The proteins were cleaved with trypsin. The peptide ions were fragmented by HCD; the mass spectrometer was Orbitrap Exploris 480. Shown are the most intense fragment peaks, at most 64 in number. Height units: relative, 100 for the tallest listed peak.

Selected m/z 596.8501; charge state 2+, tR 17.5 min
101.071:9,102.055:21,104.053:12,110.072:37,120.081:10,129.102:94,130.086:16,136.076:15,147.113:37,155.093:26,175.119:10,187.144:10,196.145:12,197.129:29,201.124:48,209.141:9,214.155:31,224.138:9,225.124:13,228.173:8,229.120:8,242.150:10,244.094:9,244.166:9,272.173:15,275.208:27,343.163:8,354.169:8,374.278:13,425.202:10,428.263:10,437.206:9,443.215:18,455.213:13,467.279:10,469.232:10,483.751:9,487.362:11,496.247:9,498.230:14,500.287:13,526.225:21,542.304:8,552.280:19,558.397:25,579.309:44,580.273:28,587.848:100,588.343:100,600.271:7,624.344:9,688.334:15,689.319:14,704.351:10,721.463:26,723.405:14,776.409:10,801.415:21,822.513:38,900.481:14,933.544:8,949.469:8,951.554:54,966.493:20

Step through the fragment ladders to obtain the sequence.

For precursor m/z 596.8501 and charge 2+: neutral mass 1191.686 Da.

With water plus a proton (19.018) as the starting point, the y ladder from the C-terminus reads:
y1 147.113: +128.095 = K
y2 275.208: +128.095 = K
y3 374.278: +99.070 = V
y4 487.362: +113.084 = L/I
y5 558.397: +71.035 = A
y6 721.463: +163.066 = Y
y7 822.513: +101.050 = T
y8 951.554: +129.041 = E
Gap from the last y ion to MH+: 241.14 = possibly L/I + Q (order not shown)

Putting the steps together: {241.14}ETYALVKK. This is not a full sequence. Each L may be isoleucine.

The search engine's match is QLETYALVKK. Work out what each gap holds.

The gap of 241.14 is QL, calculated 241.143.
The whole peptide comes to 1191.686 Da, against 1191.686 measured.

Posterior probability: 0.99
What each peak is: 588.34 p-NH3++, 587.85 p-H2O++, 129.10 y1-H2O, 951.55 y8, 822.51 y7, 147.11 y1, 214.16 a2, 275.21 y2, 721.46 y6, 558.40 y5, 801.42 b7-H2O, 102.06 immonium E, 130.09 y1-NH3, 688.33 b6-H2O, 136.08 immonium Y, 689.32 b6-NH3, 900.48 b8-H2O, 455.21 b4-NH3, 374.28 y3, 225.12 b2-NH3, 487.36 y4, 467.28 y8-H2O++, 242.15 b2, 224.14 b2-H2O, 101.07 a1, 354.17 b3-NH3, 228.17 int. VK, 933.54 y8-H2O